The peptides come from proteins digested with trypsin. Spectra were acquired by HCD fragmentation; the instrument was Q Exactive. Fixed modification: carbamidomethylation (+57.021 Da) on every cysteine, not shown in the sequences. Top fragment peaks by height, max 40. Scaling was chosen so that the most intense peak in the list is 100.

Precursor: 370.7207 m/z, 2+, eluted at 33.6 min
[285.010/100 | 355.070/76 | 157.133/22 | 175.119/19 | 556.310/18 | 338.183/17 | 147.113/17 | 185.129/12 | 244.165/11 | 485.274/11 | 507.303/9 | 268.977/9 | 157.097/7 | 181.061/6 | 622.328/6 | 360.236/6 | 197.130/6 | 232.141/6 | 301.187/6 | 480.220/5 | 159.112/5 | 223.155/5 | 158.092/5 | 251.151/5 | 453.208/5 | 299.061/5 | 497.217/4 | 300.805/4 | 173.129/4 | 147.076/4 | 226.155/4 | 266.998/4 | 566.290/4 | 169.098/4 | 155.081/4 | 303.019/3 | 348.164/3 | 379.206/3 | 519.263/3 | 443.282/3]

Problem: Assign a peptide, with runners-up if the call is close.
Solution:
1. ALAPSGPK	firm

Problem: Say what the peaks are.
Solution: [(147.113, "y1"), (157.133, "a2"), (185.129, "b2"), (226.155, "y2-18"), (244.165, "y2"), (301.187, "y3"), (485.274, "y5"), (556.310, "y6")]

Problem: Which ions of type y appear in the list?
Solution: y1, y2, y3, y5 and y6.

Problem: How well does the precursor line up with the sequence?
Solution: The calculated value is m/z 370.7187, and the resulting error is +5.4 ppm.